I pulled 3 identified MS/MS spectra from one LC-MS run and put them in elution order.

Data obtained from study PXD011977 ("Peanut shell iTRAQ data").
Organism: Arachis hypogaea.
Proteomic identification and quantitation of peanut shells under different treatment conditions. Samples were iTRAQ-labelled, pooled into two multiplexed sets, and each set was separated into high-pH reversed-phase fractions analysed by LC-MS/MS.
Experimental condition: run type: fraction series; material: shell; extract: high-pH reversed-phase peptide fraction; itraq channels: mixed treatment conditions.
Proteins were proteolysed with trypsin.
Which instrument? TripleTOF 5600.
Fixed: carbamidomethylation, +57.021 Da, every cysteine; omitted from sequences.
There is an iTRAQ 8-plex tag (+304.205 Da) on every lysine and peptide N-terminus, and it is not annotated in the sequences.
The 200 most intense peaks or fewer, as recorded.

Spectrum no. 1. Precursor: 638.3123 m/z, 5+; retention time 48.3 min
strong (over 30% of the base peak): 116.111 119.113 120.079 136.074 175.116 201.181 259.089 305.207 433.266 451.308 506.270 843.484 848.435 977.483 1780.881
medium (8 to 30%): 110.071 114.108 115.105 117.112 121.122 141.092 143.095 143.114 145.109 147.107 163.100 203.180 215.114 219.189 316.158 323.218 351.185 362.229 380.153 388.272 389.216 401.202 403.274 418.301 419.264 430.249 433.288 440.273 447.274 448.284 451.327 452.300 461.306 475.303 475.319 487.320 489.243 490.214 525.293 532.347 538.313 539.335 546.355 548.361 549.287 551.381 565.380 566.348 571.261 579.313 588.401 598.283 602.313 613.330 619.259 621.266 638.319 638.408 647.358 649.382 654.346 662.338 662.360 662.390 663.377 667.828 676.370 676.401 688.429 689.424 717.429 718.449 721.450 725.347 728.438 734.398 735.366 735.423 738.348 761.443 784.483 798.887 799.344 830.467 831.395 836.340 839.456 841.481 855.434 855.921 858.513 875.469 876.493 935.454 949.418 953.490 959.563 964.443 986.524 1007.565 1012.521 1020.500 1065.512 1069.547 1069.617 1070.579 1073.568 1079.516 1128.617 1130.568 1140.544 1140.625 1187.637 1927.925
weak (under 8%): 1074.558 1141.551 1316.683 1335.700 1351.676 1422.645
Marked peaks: 110.071: immonium H | 114.108: tag reporter | 115.105: tag reporter | 116.111: tag reporter | 117.112: tag reporter | 119.113: tag reporter | 121.122: tag reporter | 136.074: immonium Y | 175.116: y_1 | 305.207: intact tag | 389.216: GLFA internal | 433.266: b_1 | 532.347: b_2 | 638.319: precursor(5+) | 647.358: b_3 | 662.360: y_5 | 667.828: y_12(2+) | 725.347: y_13(2+) | 734.398: b_4 | 761.443: y_6 | 798.887: y_14(2+) | 831.395: b_5-17 | 848.435: b_5 | 855.434: y_15(2+) | 855.921: y_15(2+)+i | 875.469: y_7 | 964.443: y_17(2+) | 977.483: b_6 | 1012.521: y_8 | 1069.547: y_9 | 1073.568: b_7-17 | 1074.558: b_7-17+i | 1079.516: b_18-18(2+) | 1130.568: b_8-17 | 1140.625: y_10 | 1780.881: y_16 | 1927.925: y_17
Top candidate: QVDSNELGLFAIFDGHAGHNVPNYLR, very high

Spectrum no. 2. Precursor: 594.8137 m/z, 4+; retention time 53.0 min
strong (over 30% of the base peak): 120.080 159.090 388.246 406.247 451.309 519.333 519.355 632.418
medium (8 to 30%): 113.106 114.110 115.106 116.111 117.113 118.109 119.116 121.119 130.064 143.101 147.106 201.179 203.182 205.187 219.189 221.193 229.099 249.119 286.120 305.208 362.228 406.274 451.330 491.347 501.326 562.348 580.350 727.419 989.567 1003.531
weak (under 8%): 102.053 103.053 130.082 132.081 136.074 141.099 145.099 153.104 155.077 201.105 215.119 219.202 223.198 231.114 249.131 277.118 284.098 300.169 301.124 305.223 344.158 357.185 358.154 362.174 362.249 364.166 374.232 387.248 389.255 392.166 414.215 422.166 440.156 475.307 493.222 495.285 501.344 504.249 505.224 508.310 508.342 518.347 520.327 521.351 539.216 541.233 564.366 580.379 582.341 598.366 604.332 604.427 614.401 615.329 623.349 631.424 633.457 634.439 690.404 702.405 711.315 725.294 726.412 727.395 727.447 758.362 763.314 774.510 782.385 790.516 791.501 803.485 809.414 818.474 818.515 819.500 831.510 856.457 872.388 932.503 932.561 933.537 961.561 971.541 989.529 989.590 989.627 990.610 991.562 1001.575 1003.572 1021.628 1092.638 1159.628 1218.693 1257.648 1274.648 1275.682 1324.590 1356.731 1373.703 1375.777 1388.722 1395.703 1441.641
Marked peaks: 102.053: immonium E | 113.106: tag reporter | 114.110: tag reporter | 115.106: tag reporter | 116.111: tag reporter | 117.113: tag reporter | 118.109: tag reporter | 119.116: tag reporter | 121.119: tag reporter | 159.090: immonium W | 286.120: GPM internal | 305.208: intact tag | 406.247: b_1 | 451.309: y_1 | 491.347: a_2 | 501.326: b_2-18 | 519.355: b_2 | 562.348: y_2-18 | 580.350: y_2 | 604.427: a_3 | 614.401: b_3-18 | 632.418: b_3 | 727.419: y_3 | 818.515: b_4 | 856.457: y_4 | 932.561: b_5 | 961.561: a_6 | 971.541: b_6-18 | 989.567: b_6 | 1003.531: y_5 | 1159.628: y_7 | 1257.648: b_9-17 | 1274.648: b_9 | 1356.731: b_10-17 | 1373.703: b_10
Top candidate: TIIWNGPMGVFEFEK, very high

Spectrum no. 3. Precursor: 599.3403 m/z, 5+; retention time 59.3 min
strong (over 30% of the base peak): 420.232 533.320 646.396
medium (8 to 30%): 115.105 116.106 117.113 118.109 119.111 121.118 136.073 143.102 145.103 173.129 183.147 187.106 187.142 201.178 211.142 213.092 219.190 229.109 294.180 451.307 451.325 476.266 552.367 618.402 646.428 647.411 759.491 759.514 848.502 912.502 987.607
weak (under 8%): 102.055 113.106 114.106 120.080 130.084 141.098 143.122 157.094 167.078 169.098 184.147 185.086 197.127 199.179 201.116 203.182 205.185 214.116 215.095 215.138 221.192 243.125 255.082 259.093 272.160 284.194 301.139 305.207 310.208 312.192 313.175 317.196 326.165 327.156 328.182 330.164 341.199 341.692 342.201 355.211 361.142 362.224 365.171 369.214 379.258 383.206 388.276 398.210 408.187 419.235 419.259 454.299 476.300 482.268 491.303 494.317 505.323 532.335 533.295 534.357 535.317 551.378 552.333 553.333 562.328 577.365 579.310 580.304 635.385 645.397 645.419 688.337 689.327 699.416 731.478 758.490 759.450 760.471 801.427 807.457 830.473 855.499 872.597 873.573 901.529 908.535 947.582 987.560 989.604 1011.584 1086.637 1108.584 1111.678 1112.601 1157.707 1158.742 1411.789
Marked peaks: 102.055: immonium E | 113.106: tag reporter | 114.106: tag reporter | 115.105: tag reporter | 116.106: tag reporter | 117.113: tag reporter | 118.109: tag reporter | 119.111: tag reporter | 121.118: tag reporter | 214.116: VGG internal | 272.160: TLG internal | 284.194: LGI internal | 294.180: PLT-18 internal | 312.192: PLT internal | 328.182: LDV internal | 330.164: ETV internal | 341.199: y_3-18(2+) | 341.692: y_3-17(2+) | 342.201: LLD internal | 419.235: y_5-18(2+) | 420.232: b_1 | 451.325: y_1 | 505.323: a_2 | 533.320: b_2 | 534.357: y_2-18 | 552.367: y_2 | 618.402: a_3 | 646.396: b_3 | 699.416: y_3 | 759.491: b_4 | 855.499: y_5 | 872.597: b_5 | 912.502: y_6 | 947.582: y_7-64 | 987.607: b_6 | 1011.584: y_7 | 1086.637: b_7 | 1112.601: y_8 | 1157.707: b_8 | 1411.789: y_11
Top candidate: DILLLDVAPLTLGIETVGGVM(+15.99)TK, very high